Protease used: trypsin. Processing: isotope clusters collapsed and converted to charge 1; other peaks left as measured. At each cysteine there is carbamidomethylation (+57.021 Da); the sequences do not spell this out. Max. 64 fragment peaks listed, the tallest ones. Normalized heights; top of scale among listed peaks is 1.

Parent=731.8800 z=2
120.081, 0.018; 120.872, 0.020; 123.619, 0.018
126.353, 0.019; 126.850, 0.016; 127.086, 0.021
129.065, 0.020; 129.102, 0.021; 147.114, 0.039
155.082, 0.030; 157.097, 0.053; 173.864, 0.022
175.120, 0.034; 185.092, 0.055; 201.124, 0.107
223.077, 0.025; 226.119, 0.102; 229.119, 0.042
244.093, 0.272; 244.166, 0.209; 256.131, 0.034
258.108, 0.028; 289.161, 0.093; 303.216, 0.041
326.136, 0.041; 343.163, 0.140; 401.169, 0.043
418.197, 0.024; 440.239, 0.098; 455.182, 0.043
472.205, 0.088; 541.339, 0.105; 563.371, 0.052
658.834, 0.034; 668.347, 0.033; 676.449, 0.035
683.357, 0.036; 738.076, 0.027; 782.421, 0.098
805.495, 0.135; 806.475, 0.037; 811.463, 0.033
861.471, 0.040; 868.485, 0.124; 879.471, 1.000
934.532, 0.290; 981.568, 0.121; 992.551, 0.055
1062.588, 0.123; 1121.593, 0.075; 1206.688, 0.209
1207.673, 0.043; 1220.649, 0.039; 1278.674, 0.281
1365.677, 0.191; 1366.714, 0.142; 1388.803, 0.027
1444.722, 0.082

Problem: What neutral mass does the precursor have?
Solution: Subtract 1.00728 from the m/z and multiply the result by 2: 1461.745 Da.

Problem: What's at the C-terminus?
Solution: K, lysine.

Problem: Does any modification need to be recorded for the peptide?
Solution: No modifications to list.

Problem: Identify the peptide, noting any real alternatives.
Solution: PSSEQEELFIRK
Confidence in the match: 99%

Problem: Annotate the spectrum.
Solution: 120.081 immonium F, 129.102 y1-18, 147.114 y1, 157.097 a2, 185.092 b2, 303.216 y2, 401.169 b4, 563.371 y4, 658.834 b11^2, 676.449 y5, 683.357 y11^2, 805.495 y6, 934.532 y7, 1062.588 y8, 1278.674 y10, 1365.677 y11

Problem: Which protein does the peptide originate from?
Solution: Serine/threonine protein phosphatase 2A regulatory subunit (LOC118275692, A0A9R0EUB7, Spodoptera frugiperda), residues 49 to 60 (shared; other genes: 1).